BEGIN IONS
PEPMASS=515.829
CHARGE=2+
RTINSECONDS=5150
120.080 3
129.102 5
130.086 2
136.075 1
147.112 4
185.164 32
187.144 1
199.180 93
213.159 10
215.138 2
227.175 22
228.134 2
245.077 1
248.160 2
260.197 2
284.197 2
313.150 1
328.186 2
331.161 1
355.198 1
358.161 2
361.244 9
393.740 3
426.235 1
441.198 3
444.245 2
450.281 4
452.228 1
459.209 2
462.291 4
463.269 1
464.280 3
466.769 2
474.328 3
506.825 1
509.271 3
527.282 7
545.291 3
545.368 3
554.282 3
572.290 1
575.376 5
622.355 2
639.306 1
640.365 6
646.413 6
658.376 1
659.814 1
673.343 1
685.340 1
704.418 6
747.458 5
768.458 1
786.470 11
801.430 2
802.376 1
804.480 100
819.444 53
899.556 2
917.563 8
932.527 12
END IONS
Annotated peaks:
| m/z | ion |
|---|---|
| 147.112 | y1 |
| 260.197 | y2 |
| 361.244 | y3 |
| 474.328 | y4 |
| 545.368 | y5 |
| 646.413 | y6 |
| 747.458 | y7 |
| 804.480 | y8 |
| 917.563 | y9 |
| 227.175 | b2 |
| 284.197 | b3 |
| 129.102 | y1-H2O |
| 130.086 | y1-NH3 |
| 786.470 | y8-H2O |
| 393.740 | y8-H2O++ |
| 899.556 | y9-H2O |
| 450.281 | y9-H2O++ |
| 199.180 | a2 |
| 506.825 | p-H2O++ |
| 187.144 | internal LT-CO |
| 215.138 | internal LT |
| 331.161 | internal GTTA |
Possible peptides:
- LIGTTALTIK (prob. 0.99)
Modifications: none; Elemental formula: C47H87N11O14; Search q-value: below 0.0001; Precursor neutral mass: 1029.643 Da; Order not shown by the fragments: none
Probable co-eluting peptide: VLDELTLTK, 2+, precursor 516.30. Ions: b2 213.159, y2 248.160, b3 328.186, y4 462.291, y5 575.376, y6 704.418, y7 819.444, y8 932.527

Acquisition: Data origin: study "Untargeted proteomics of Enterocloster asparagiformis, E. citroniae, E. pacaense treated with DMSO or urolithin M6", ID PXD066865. The sample: material: cell lysate; treatment: vehicle (DMSO); time: 4 h. Enzyme: trypsin. Which instrument? Orbitrap Fusion.